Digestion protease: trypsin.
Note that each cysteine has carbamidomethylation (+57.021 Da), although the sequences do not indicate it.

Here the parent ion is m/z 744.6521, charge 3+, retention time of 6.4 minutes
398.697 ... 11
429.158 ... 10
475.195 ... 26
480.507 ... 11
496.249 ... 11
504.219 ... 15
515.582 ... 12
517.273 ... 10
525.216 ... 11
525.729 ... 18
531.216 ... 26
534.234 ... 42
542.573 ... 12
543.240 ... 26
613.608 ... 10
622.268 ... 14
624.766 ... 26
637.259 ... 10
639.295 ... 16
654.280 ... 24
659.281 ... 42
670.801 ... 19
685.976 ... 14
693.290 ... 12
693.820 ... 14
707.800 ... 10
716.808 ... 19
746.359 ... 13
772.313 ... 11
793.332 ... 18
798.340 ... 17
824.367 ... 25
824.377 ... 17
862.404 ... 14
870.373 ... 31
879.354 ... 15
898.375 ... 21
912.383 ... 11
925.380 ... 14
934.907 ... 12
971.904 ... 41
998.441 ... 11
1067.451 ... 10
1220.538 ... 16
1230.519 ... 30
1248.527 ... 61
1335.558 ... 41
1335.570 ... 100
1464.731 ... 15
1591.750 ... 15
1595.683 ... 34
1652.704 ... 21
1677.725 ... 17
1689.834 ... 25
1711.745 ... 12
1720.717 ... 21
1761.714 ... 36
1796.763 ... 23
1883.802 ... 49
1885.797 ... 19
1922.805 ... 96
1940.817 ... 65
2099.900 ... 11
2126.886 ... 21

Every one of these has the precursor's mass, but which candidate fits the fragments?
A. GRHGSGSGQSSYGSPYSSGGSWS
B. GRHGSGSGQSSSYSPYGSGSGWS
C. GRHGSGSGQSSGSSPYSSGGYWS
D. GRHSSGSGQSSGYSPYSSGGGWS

GRHGSGSGQSSSYSPYGSGSGWS, option B.

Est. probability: 99%
Labelled peaks: y(5)-H2O at 475.195, b(12)-H2O++ at 534.234, b(12)++ at 543.240, b(7)-NH3 at 622.268, b(13)++ at 624.766, y(7) at 637.259, b(7) at 639.295, b(14)-H2O++ at 659.281, b(15)-H2O++ at 707.800, b(15)++ at 716.808, b(16)++ at 798.340, b(9) at 824.377, b(18)++ at 870.373, y(9)-H2O at 879.354, b(11) at 998.441, b(12)-H2O at 1067.451, a(13) at 1220.538, b(13)-H2O at 1230.519, b(13) at 1248.527, b(14) at 1335.570, b(16) at 1595.683, b(17) at 1652.704, b(19) at 1796.763, b(20) at 1883.802, b(21)-H2O at 1922.805, b(21) at 1940.817, b(22) at 2126.886